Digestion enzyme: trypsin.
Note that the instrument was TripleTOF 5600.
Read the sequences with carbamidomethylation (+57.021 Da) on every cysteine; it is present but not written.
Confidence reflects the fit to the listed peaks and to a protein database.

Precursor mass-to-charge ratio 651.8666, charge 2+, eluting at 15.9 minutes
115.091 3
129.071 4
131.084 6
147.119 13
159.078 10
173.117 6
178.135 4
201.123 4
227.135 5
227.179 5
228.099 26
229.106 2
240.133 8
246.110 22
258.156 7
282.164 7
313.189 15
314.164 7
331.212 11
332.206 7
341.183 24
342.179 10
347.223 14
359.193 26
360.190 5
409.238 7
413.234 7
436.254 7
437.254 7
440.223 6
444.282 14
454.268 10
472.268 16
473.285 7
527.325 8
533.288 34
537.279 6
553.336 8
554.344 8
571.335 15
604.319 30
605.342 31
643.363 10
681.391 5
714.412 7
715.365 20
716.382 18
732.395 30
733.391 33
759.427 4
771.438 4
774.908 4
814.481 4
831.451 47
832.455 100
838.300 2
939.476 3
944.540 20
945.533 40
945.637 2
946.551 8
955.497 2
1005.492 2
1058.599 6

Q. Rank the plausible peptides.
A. TGSLLVQAGETVK [0.99]

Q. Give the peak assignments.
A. a_2 = 131.084 | b_2 = 159.078 | internal SL = 201.123 | b_3-H2O = 228.099 | b_3 = 246.110 | b_4-H2O = 341.183 | y_3 = 347.223 | b_4 = 359.193 | b_5-H2O = 454.268 | b_5 = 472.268 | y_5 = 533.288 | b_6-H2O = 553.336 | b_6 = 571.335 | y_6 = 604.319 | prec-NH3++ = 643.363 | b_7-H2O = 681.391 | y_7-NH3 = 715.365 | y_7 = 732.395 | y_8 = 831.451 | b_10-NH3 = 939.476 | y_9 = 944.540

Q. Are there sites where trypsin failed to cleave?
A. No missed sites.

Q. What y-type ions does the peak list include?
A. y3, y5, y6, y7, y8 and y9.

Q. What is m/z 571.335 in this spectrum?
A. The signal at m/z 571.335 corresponds to b_6, namely the first 6 residues (TGSLLV), charge 1+.